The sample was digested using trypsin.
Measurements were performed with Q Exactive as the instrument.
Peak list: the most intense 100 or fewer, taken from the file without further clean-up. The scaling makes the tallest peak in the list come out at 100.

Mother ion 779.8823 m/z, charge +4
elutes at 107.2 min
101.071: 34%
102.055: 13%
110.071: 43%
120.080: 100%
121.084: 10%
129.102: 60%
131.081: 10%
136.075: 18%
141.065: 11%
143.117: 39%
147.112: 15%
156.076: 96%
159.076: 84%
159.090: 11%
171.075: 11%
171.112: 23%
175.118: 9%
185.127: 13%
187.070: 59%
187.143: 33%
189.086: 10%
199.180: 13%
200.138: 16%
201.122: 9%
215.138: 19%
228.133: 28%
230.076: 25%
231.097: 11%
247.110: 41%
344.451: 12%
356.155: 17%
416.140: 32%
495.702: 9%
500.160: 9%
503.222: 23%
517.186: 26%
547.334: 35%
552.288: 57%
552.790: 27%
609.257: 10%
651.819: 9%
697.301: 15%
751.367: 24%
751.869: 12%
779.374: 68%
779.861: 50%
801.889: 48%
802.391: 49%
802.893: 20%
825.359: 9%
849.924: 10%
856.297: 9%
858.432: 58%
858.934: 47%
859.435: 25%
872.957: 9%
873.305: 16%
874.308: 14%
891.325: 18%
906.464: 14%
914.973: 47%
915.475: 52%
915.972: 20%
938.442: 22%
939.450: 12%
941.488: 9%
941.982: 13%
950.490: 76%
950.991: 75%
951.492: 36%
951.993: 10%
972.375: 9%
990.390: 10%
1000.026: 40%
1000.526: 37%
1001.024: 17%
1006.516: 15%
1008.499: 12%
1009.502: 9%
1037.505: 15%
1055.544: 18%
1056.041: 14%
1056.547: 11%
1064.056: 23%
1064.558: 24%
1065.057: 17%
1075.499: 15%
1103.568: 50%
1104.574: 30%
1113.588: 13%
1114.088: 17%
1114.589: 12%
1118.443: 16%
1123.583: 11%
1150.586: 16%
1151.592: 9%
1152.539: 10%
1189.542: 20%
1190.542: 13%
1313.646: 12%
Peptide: DANDTGSTEVQVALLTAQINHLQGHFAEH
Confidence in the match: near certain
PTMs: none | Calculated monoisotopic mass: 3115.4959 Da | Mass error: +1.3 ppm | Explained intensity: 72% | Bond coverage: 20 of 28 | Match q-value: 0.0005 | Measured neutral mass: 3115.500 Da | Residues the ladder does not order: D1-A2, N3-D4, G6-E9, A17-Q18, G24-H25, A27-E28
Marked peaks: 156.08 [y1]; 356.16 [y3]; 503.22 [y4]; 697.30 [y6]; 825.36 [y7]; 938.44 [y8]; 1075.50 [y9]; 1189.54 [y10]; 651.82 [y11^2]; 751.37 [y13^2]; 801.89 [y14^2]; 858.43 [y15^2]; 914.97 [y16^2]; 950.49 [y17^2]; 1000.03 [y18^2]; 1064.06 [y19^2]; 1113.59 [y20^2]; 187.07 [b2]; 416.14 [b4]; 517.19 [b5]; 891.33 [b9]; 990.39 [b10]; 1118.44 [b11]; 849.92 [y15-17^2]; 906.46 [y16-17^2]; 941.49 [y17-18^2]; 941.98 [y17-17^2]; 1055.54 [y19-17^2]; 500.16 [b5-17]; 972.38 [b10-18]; 159.08 [a2]; 143.12 [int(VA-28)]; 171.08 [int(ST-18)]; 171.11 [int(VA)]; 185.13 [int(AL)]; 187.14 [int(LT-28)]; 189.09 [int(ST)]; 200.14 [int(VQ-28)]; 215.14 [int(LT)]; 228.13 [int(VQ)]; 230.08 [int(ND)]; 231.10 [int(TE)]; 101.07 [immonium Q]; 102.06 [immonium E]; 110.07 [immonium H]; 120.08 [immonium F]; 121.08 [immonium F isotope]; 751.87 [y13^2 isotope]; 802.39 [y14^2 isotope]; 802.89 [y14^2 2nd isotope]; 858.93 [y15^2 isotope]; 859.44 [y15^2 2nd isotope]; 915.48 [y16^2 isotope]; 915.97 [y16^2 2nd isotope]; 939.45 [y8 isotope]; 950.99 [y17^2 isotope]; 951.49 [y17^2 2nd isotope]; 951.99 [y17^2 3rd isotope]; 1000.53 [y18^2 isotope]; 1001.02 [y18^2 2nd isotope]; 1056.04 [y19-17^2 isotope]; 1056.55 [y19-17^2 2nd isotope]; 1064.56 [y19^2 isotope]; 1065.06 [y19^2 2nd isotope]; 1114.09 [y20^2 isotope]; 1114.59 [y20^2 2nd isotope]; 1190.54 [y10 isotope]